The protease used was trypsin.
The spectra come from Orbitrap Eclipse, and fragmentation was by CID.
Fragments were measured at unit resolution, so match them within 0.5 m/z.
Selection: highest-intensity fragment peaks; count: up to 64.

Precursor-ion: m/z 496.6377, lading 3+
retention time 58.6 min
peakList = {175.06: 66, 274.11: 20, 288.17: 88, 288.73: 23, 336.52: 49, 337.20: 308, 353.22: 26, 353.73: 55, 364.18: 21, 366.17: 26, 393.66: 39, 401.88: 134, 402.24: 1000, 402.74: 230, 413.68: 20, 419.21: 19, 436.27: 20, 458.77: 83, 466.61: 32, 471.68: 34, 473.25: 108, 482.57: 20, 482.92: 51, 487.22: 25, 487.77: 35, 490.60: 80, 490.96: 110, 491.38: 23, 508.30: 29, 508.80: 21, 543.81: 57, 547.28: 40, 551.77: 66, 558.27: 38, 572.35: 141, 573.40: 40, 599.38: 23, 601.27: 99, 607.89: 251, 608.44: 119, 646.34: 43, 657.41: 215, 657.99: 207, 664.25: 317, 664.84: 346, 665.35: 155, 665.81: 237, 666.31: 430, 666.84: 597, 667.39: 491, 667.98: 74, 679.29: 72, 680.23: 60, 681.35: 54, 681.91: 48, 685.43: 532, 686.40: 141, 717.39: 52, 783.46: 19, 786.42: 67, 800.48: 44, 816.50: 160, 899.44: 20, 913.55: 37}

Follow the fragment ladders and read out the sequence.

The precursor has m/z 496.6377 and charge 3+, which gives a neutral mass of 1486.891 Da.

Beginning at water plus a proton (19.018), read the y ions from the C-terminus:
y1 175.06: +156.04 = R
y2 274.11: +99.05 = V
y3 402.24: +128.13 = Q
y4 473.25: +71.01 = A
y5 572.35: +99.10 = V
y6 685.43: +113.08 = L/I
y7 800.48: +115.05 = D
y8 913.55: +113.07 = L/I
Intact peptide (MH+) less the final y ion: 574.35 = a gap that could be N + R, after taking off the terminal +304.21

These steps get as far as [574.35]LDLVAQVR, leaving the gaps open. Leu and Ile weigh the same, so both are written L.

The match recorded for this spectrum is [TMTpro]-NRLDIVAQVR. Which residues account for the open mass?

574.35 = [TMTpro]-NR (calculated 574.351)
Its calculated mass is 1486.890 Da, and the precursor gives 1486.891.

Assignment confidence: near certain
What each peak is: {"402.24": "y3", "685.43": "y6", "607.89": "b8 2+", "657.41": "b9 2+", "572.35": "y5", "686.40": "y6 isotope", "490.96": "precursor-H2O 3+", "473.25": "y4", "288.17": "b2 2+", "458.77": "b5 2+", "786.42": "b4-NH3", "175.06": "y1", "543.81": "b7 2+", "800.48": "y7", "547.28": "a2", "573.40": "y5 isotope", "913.55": "y8", "508.30": "b6 2+", "274.11": "y2", "419.21": "b1"}